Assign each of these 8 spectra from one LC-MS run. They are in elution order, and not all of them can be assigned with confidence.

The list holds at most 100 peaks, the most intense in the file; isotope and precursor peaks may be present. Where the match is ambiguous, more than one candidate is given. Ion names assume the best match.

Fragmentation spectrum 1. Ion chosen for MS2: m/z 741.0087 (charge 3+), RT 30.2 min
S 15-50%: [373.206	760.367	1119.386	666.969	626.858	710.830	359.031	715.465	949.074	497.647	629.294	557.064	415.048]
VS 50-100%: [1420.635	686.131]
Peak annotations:
- y3, 373.206
- y12, 1420.635
- y12(2+), 710.830
- y13(2+), 760.367
Hits:
1. NEETEVVTETNEEKTDPEK	weak

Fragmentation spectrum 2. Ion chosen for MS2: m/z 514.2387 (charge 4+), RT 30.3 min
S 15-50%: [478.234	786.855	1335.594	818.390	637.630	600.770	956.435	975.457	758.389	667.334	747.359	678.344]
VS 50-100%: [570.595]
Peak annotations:
- y6, 747.359
- y7, 818.390
- y8(2+), 478.234
- y10(2+), 600.770
- y14(2+), 786.855
- y15(3+), 570.595
Hits:
1. GSSIHGSIDMNHADENLEK	strong
PTMs: none
Chemical formula: C83H132N26O33S
Cleavages seen: 6 of 18

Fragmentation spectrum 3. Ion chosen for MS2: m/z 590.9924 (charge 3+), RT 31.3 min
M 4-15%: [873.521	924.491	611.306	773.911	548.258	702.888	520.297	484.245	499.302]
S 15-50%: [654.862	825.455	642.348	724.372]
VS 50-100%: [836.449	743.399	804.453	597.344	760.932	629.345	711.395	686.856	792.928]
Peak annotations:
- y4, 548.258
- y10(2+), 629.345
- y11(2+), 686.856
- y12(2+), 743.399
- y13(2+), 792.928
- y14(2+), 836.449
- y8-64, 924.491
- y10-64(2+), 597.344
- y11-64(2+), 654.862
- y12-64(2+), 711.395
- y13-64(2+), 760.932
- y14-64(2+), 804.453
Hits:
1. VSVLDIRPNTKPEM[+15.9949]R	strong
PTMs: oxidation on M14
Chemical formula: C75H131N23O24S
Cleavages seen: 6 of 14

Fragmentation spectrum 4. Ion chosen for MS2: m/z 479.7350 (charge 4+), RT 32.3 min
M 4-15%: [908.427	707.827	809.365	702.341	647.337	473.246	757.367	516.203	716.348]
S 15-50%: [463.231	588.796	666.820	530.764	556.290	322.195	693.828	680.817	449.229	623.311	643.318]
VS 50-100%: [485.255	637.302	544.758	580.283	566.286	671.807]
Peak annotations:
- y3, 485.255
- y4, 556.290
- y5, 643.318
- y6, 757.367
- b4, 516.203
- b8(2+), 463.231
- b9(2+), 544.758
- b10(2+), 580.283
- b11(2+), 637.302
- b12(2+), 680.817
- b13(2+), 716.348
- b7-17, 809.365
- b8-17, 908.427
- b12-18(2+), 671.807
- b13-17(2+), 707.827
Hits:
1. DREDRPGVYANSAYFR	strong
PTMs: none
Chemical formula: C83H122N26O27
Cleavages seen: 7 of 15

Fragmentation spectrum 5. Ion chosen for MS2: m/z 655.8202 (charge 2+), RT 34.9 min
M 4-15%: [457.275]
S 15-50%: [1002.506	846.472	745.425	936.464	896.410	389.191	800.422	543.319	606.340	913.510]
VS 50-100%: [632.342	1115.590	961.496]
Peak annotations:
- y6, 632.342
- y7, 745.425
- y8, 846.472
- y9, 961.496
Hits:
1. DAYDTLGAEVTR	strong
PTMs: none
Chemical formula: C55H87N15O22
Cleavages seen: 4 of 11

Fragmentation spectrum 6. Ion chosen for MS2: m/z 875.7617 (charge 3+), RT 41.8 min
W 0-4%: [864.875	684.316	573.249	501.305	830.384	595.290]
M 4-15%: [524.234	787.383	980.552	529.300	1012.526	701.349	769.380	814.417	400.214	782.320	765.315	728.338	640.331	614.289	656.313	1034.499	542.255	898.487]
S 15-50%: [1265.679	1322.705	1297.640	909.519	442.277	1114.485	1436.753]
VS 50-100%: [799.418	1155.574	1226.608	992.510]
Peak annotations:
- y9, 992.510
- y10, 1155.574
- y11, 1226.608
- y12, 1297.640
- b5, 529.300
- b7, 787.383
- b10, 1114.485
- b6-18, 640.331
- b7-18, 769.380
- a5, 501.305
Hits:
1. TISNIEEPDDLTAAYDGNFELAVK	strong
PTMs: none
Chemical formula: C115H177N27O43
Cleavages seen: 7 of 23
Another precursor seems to contribute: LISELEELEGENEENVPMEPGIR, charge 3, m/z 876.09; its peaks: y4 442.277, y7 799.418, b7 814.417, y8 898.487, y9 1012.526

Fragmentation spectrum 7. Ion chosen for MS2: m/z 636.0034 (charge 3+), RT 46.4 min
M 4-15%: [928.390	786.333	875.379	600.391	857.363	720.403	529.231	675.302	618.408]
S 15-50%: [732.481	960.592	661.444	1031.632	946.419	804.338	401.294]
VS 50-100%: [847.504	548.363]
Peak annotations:
- y3, 401.294
- y4, 548.363
- y5, 661.444
- y6, 732.481
- y7, 847.504
- y8, 960.592
- y9, 1031.632
- b7, 675.302
- b8, 804.338
- b9, 875.379
- b10, 946.419
- b6-18, 529.231
- b8-18, 786.333
- b9-18, 857.363
Hits:
1. TGSEATQEAALDALFLLR	very strong
PTMs: none
Chemical formula: C83H136N22O29
Cleavages seen: 9 of 17

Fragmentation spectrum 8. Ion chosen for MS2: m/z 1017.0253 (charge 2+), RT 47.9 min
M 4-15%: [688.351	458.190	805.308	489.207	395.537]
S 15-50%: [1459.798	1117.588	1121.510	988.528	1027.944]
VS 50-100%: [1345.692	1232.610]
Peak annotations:
- y8, 988.528
- y9, 1117.588
- y10, 1232.610
- y11, 1345.692
- b7, 688.351
Hits:
1. VSSTEALIDELTQELEQK	weak

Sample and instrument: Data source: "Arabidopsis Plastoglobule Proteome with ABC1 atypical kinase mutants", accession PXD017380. This sample is of Arabidopsis thaliana origin. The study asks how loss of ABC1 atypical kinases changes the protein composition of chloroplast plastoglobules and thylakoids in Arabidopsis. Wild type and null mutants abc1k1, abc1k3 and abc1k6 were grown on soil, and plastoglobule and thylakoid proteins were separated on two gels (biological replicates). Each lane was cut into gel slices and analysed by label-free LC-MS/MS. Sample details: strain: Col-0; time: 2.5 weeks growth; medium: soil, 16 hour photoperiod. The peptides come from proteins digested with trypsin. Instrument used: Q Exactive.